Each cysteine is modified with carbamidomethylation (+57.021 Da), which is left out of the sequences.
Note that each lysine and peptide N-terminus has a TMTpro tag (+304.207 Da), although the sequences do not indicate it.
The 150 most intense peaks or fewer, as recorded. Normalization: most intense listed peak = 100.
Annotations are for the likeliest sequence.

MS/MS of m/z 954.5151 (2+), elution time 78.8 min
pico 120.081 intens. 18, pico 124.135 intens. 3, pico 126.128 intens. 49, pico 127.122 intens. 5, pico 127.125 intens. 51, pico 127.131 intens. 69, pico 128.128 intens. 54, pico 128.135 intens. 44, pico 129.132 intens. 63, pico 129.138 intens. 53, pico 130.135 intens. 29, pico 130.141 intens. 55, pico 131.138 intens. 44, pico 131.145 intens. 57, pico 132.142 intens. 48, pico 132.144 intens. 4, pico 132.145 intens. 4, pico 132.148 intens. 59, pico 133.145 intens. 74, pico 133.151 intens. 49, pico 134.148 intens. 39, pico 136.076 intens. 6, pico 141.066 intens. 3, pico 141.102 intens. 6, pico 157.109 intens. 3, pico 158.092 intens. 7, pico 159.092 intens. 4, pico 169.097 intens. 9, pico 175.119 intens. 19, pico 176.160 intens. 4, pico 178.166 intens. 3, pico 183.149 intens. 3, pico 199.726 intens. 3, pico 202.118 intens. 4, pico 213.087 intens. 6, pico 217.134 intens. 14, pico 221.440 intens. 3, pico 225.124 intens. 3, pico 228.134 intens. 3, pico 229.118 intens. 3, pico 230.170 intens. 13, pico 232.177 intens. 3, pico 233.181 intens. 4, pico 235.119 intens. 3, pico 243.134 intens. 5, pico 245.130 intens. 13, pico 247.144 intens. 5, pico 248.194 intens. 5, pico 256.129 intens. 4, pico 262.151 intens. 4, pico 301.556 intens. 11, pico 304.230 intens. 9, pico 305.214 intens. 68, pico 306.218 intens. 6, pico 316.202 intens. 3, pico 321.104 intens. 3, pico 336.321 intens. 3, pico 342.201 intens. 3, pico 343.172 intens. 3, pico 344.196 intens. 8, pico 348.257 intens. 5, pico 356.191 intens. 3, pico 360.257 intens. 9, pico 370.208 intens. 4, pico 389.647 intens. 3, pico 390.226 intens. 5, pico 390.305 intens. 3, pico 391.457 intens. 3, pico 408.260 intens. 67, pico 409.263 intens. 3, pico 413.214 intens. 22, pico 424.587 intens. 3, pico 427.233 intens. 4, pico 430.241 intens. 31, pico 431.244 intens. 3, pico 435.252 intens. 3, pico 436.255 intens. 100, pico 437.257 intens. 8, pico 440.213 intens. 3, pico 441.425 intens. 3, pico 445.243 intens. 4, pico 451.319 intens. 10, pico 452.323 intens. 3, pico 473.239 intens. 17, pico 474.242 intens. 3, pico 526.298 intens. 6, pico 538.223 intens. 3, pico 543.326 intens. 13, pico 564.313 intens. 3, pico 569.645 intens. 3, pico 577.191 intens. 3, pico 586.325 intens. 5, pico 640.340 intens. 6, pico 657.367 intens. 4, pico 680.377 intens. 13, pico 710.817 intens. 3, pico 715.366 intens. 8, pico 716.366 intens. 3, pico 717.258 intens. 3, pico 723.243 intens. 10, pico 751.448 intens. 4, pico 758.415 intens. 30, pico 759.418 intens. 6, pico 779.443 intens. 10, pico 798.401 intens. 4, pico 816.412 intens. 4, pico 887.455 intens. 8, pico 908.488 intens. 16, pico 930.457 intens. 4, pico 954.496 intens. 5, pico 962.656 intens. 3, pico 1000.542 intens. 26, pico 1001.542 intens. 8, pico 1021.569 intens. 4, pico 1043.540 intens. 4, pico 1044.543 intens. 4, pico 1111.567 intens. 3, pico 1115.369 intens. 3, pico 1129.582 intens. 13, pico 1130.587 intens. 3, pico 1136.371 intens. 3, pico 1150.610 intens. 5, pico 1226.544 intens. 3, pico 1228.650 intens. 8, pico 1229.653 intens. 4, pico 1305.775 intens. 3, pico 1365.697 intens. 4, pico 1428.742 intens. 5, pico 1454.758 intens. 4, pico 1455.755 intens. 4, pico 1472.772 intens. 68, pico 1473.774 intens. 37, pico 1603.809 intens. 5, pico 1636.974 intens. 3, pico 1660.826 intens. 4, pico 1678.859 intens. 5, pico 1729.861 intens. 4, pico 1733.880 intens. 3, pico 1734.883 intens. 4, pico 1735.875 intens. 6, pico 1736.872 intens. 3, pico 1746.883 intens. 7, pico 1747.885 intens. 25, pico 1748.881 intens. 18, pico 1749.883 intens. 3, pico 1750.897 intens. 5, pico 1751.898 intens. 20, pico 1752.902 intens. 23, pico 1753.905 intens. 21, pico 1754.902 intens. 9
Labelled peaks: 120.08 is F immonium; 126.13 is tag reporter; 127.12 is tag reporter; 127.13 is tag reporter; 127.13 is tag reporter; 128.13 is tag reporter; 128.14 is tag reporter; 129.13 is tag reporter; 129.14 is tag reporter; 130.14 is tag reporter; 130.14 is tag reporter; 131.14 is tag reporter; 131.15 is tag reporter; 132.14 is tag reporter; 132.14 is tag reporter; 132.15 is tag reporter; 132.15 is tag reporter; 133.15 is tag reporter; 133.15 is tag reporter; 134.15 is tag reporter; 141.10 is int PA-CO; 157.11 is y1-H2O; 158.09 is y1-NH3; 169.10 is int PA; 175.12 is y1; 217.13 is int PF-CO; 225.12 is int EL-H2O; 228.13 is int NL; 229.12 is int VE; 243.13 is int EL; 245.13 is int PF; 247.14 is int FV; 256.13 is int PAS; 262.15 is y2; 305.21 is whole tag; 306.22 is whole tag isotope; 342.20 is int VEL; 344.20 is int PFV; 408.26 is a1; 409.26 is a1 isotope; 413.21 is y4-NH3; 430.24 is y4; 431.24 is y4 isotope; 436.26 is b1; 437.26 is b1 isotope; 473.24 is int PFVE; 474.24 is int PFVE isotope; 526.30 is y5-NH3; 543.33 is y5; 586.33 is int PFVEL; 640.34 is y6-NH3; 657.37 is y6; 680.38 is b3; 715.37 is int PFVELE; 716.37 is int PFVELE isotope; 751.45 is a4; 758.42 is y7; 759.42 is y7 isotope; 779.44 is b4; 887.46 is y8; 908.49 is b5; 1000.54 is y9; 1001.54 is y9 isotope; 1021.57 is b6; 1111.57 is y10-H2O; 1129.58 is y10; 1130.59 is y10 isotope; 1150.61 is b7; 1228.65 is y11; 1229.65 is y11 isotope; 1365.70 is b9; 1454.76 is y13-H2O; 1455.76 is y13-H2O isotope; 1472.77 is y13; 1473.77 is y13 isotope
Best hit: MPFVELETNLPASR
Confidence: 99%
Could also be: none close
Intensity explained: 80%; Backbone bonds with an ion: 11 of 13; Species: Rattus norvegicus; Precursor neutral mass: 1907.016 Da

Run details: The analysed material came from Rattus norvegicus. Sample conditions: material: whole brain. Peptides were produced with trypsin as the protease. Mass spectrometer Orbitrap Fusion, fragmentation HCD.